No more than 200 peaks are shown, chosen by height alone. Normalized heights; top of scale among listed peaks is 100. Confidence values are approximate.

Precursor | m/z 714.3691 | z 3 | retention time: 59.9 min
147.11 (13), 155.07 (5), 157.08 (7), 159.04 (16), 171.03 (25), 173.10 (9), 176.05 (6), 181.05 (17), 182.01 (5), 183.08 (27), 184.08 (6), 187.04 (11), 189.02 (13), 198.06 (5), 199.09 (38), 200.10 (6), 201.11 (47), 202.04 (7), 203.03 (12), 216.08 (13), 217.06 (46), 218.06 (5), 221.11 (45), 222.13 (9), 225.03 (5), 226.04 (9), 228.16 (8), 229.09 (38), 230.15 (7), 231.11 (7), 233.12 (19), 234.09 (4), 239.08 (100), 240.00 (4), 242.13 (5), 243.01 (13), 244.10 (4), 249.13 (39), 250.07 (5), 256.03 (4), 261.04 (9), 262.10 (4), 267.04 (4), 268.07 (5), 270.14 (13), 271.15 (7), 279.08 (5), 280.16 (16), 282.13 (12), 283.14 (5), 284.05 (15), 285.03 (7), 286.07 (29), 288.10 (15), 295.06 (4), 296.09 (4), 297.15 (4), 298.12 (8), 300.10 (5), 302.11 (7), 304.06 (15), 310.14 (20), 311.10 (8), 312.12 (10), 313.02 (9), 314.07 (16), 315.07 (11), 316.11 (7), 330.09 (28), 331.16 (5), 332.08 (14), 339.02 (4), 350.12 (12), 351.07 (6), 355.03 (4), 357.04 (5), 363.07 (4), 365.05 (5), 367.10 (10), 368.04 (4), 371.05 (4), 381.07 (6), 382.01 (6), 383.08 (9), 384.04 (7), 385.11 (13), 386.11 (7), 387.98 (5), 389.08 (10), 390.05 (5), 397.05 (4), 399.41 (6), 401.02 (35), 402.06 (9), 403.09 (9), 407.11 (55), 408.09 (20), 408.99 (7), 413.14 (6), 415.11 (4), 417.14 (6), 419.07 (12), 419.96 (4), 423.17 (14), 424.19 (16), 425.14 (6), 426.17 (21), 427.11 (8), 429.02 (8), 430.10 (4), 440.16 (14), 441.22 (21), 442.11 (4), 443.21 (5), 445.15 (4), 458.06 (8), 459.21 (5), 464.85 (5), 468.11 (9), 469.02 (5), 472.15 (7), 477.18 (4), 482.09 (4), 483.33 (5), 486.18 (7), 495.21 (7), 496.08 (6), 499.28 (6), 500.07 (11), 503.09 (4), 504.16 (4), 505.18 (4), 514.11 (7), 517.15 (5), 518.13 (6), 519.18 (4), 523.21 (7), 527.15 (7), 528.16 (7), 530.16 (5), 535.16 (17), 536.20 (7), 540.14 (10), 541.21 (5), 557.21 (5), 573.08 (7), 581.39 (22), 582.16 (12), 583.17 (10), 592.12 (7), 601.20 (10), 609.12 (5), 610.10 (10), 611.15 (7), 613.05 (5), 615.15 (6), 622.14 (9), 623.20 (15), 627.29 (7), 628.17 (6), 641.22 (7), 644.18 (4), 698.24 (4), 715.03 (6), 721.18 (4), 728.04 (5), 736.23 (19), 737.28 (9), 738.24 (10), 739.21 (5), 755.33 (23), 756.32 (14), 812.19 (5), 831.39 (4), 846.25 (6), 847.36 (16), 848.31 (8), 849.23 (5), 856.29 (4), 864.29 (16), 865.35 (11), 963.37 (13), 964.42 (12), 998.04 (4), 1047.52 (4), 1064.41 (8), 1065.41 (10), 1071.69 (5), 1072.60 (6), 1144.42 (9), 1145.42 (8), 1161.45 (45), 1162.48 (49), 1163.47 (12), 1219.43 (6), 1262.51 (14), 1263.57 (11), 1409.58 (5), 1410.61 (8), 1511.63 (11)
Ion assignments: 147.11 [y1], 310.14 [y2], 407.11 [y3], 535.16 [y4], 622.14 [y5], 736.23 [y6], 864.29 [y7], 963.37 [y8], 1064.41 [y9], 1161.45 [y10], 581.39 [y10 2+], 1262.51 [y11], 1409.58 [y12], 229.09 [b2], 330.09 [b3], 445.15 [b4], 389.08 [y3-H2O], 847.36 [y7-NH3], 201.11 [a2], 302.11 [a3], 312.12 [b3-H2O or y5 2+], 408.09 [y3 isotope], 536.20 [y4 isotope], 737.28 [y6 isotope], 848.31 [y7-NH3 isotope], 865.35 [y7 isotope], 1263.57 [y11 isotope]
Proposed peptide: IDTDSVTFTPTVQNSKPYK (99%)
Modified residues: none; Chemical formula: C95H149N23O33; Precursor error: +7.8 ppm; Bond coverage: 15 of 18; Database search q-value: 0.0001; From protein: Conserved structural protein (ORF84, F1D1A6); Residues the ladder does not order: I1-D2, S5-T7

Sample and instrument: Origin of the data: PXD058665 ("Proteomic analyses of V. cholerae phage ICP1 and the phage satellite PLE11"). Organisms in this study: Vibrio cholerae O1 biovar El Tor str. N16961 and Vibrio phage ICP1_2006_E. Sample conditions: strain: ICP1_2006_Dha_E deltaCRISPR deltacas2-3; material: purified ICP1 virions; genotype: PLE-negative host; treatment: infection with ICP1_2006_Dha_E deltaCRISPR deltacas2-3 at MOI 2.5. The digesting enzyme was trypsin. Fragment spectra were generated by HCD and measured on Orbitrap Fusion Lumos. Low-resolution MS/MS; allow 0.5 m/z on fragment masses.